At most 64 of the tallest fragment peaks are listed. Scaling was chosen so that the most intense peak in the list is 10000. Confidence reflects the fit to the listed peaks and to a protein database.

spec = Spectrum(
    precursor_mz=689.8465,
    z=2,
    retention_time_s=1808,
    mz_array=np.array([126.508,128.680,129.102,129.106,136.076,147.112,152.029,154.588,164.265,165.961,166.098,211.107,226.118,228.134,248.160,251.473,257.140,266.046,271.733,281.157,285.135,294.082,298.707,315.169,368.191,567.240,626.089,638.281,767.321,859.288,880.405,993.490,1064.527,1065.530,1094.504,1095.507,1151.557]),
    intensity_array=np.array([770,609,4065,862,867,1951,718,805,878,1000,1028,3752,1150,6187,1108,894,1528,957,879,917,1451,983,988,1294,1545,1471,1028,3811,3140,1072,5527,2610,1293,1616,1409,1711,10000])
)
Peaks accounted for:
129.102  y1-H2O
147.112  y1
211.107  b2-NH3
228.134  b2
315.169  b3
368.191  b4-H2O
567.240  y4
638.281  y5
767.321  y6
880.405  y7
993.490  y8
1064.527  y9
1065.530  y9 M+1
1151.557  y10
Top hit: VQSALLEAM(diox)QEK, probability 85%
Formula: C57H99N15O22S | Theoretical neutral mass: 1377.6810 Da | Precursor mass error: -1.8 ppm | Intensity explained: 67% | Bond coverage: 8 of 11 | Source protein: ATPase associated with various cellular activities, AAA_3 (Fjoh_0715, A5FM23) | Residues: 131-142 | Protein's organism: Flavobacterium johnsoniae | Measured neutral mass: 1377.678 Da

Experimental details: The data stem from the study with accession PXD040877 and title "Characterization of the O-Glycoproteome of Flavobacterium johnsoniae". Sample organism: Flavobacterium johnsoniae UW101. Recorded for this sample: strain: UW101; extract: SDS-PAGE gel bands, trypsin digest. Protein digestion was performed with trypsin. Acquisition instrument: Orbitrap Fusion Lumos.